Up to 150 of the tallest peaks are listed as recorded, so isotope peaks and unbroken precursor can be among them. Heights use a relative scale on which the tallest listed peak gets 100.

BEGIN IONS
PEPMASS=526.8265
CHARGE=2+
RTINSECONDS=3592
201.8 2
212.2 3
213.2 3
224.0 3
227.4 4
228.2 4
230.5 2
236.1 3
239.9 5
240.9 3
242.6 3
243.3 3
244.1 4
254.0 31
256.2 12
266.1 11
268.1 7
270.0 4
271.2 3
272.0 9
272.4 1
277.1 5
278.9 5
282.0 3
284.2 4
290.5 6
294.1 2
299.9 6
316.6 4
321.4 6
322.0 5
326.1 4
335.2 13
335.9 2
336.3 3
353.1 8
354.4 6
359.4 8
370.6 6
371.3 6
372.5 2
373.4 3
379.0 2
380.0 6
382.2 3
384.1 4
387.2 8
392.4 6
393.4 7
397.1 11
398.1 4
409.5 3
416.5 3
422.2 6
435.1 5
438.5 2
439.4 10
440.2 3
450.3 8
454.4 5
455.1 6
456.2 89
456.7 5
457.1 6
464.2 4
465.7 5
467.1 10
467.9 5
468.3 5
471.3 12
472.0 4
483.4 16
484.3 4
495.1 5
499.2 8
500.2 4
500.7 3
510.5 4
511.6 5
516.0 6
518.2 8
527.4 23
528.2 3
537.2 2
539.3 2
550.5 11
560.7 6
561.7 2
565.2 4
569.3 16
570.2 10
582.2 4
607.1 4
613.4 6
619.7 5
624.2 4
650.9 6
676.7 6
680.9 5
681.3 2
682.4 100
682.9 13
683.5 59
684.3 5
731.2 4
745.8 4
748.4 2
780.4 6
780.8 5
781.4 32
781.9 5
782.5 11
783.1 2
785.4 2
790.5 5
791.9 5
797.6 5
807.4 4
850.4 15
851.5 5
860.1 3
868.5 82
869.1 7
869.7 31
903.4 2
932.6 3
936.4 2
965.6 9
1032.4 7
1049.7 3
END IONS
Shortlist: {"SPSVLIPALR": "firm"}
Chemical formula: C48H85N13O13
Calculated mass: 1051.6390 Da
Error: -0.5 ppm
Neutral mass: 1051.638 Da
Termini: one end was not made by the enzyme
Labelled peaks:
- y6, 682.4
- y4, 456.2
- y8, 868.5
- y7, 781.4
- b3-18, 254.0
- y9^2, 483.4
- y5, 569.3
- a9 or y8-18, 850.4
- b3, 272.0
- y9, 965.6
- b4-18, 353.1
- a3, 244.1

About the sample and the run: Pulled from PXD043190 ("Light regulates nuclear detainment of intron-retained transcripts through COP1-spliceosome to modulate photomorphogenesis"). Material from Arabidopsis thaliana was analysed. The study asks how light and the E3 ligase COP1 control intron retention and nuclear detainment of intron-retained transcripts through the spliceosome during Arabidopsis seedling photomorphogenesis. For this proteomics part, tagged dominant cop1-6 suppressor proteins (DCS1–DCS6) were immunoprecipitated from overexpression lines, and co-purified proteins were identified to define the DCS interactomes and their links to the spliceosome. Sample conditions: genotype: DCS5 overexpression (YFP tag); treatment: immunoprecipitation bait DCS5 (YFP tag). Cleaved with trypsin. The spectra come from Orbitrap Fusion, and fragmentation was by HCD. Low-resolution MS/MS; allow 0.5 m/z on fragment masses.